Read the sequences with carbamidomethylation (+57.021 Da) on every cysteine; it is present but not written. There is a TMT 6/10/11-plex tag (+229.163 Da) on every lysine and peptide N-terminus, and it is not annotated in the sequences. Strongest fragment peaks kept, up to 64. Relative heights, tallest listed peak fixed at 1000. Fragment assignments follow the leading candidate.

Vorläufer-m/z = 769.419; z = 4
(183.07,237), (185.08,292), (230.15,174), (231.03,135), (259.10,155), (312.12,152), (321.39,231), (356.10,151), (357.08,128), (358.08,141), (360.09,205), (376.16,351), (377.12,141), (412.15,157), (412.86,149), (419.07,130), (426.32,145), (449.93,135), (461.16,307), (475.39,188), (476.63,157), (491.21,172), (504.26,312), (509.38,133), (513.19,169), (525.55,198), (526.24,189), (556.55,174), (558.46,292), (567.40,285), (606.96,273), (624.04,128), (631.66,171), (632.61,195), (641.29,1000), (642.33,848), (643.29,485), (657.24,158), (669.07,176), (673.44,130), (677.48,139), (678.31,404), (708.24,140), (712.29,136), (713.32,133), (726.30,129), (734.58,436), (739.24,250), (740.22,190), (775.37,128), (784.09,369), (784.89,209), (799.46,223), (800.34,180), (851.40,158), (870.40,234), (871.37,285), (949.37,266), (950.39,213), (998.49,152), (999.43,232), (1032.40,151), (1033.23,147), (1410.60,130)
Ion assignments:
mz,ion
376.16,y1
412.15,b2-H3PO4
504.26,y2
513.19,b3-H3PO4
606.96,y9 2+
641.29,y3
678.31,y11 2+
712.29,y4
734.58,y12 2+
739.24,b4
784.09,y13 2+
799.46,y5
851.40,b6-H3PO4
870.40,y6
949.37,b6
998.49,y7
1032.40,b7-H2O
1410.60,b11-H3PO4
Assignment: S(ph)LTQPITTEEVVIAATLQASAHQK
Assignment confidence: 70%
Close rivals: SLT(ph)QPITTEEVVIAATLQASAHQK (prob. 30%)
The fragments leave the site open.

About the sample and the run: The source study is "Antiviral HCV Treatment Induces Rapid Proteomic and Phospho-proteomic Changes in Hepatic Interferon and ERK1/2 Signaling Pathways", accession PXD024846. Species of origin: Homo sapiens. Recorded for this sample: material: liver biopsy; clinical group: chronic hepatitis C virus infection; treatment: before and after direct-acting antiviral therapy mixed in TMT plex. The peptides were measured on Orbitrap Fusion. Low-resolution MS/MS; allow 0.5 m/z on fragment masses.